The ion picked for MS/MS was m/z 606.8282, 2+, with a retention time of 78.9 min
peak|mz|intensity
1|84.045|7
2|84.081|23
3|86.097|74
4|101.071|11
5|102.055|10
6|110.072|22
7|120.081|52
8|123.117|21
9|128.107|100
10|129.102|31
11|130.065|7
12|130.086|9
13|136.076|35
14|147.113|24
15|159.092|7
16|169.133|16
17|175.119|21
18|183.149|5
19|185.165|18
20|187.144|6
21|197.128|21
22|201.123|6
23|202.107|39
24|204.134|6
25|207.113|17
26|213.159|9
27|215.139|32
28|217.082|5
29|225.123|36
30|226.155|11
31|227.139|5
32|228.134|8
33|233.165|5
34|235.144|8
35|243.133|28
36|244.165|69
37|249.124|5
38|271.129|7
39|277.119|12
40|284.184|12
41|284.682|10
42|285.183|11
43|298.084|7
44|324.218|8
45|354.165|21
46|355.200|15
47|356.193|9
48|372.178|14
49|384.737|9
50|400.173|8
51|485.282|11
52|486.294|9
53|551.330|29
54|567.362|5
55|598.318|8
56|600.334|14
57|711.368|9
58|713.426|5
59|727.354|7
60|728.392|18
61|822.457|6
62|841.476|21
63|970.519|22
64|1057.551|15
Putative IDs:
- (ac)-LSELQNLEPK (prob. 0.90)
Modifications: acetylation on the N-terminus
Elemental formula: C53H89N13O19
Calculated mass: 1211.6398 Da
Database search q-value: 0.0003
Neutral mass: 1211.642 Da
Order taken from the database: L7-E8
Identified fragments:
84.045 immonium E-H2O
84.081 immonium K-NH3
86.097 immonium L/I
101.071 immonium Q
102.055 immonium E
128.107 a1
129.102 y1-H2O
130.086 y1-NH3
147.113 y1
215.139 a2
217.082 internal SE
225.123 b2-H2O
226.155 y2-H2O
227.139 y2-NH3
228.134 internal NL
243.133 b2
244.165 y2
354.165 b3-H2O
355.200 y3-H2O
356.193 internal LQN
372.178 b3
486.294 y4
598.318 precursor-NH3(2+)
600.334 y5
711.368 y6-NH3
727.354 b6
728.392 y6
841.476 y7
970.519 y8
1057.551 y9

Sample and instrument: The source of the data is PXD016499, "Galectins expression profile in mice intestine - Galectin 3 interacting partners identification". Species: Mus musculus. Recorded for this sample: strain: C57BL/6; material: jejunum enterocytes. Protease for the digest: trypsin. The fragments were produced by HCD.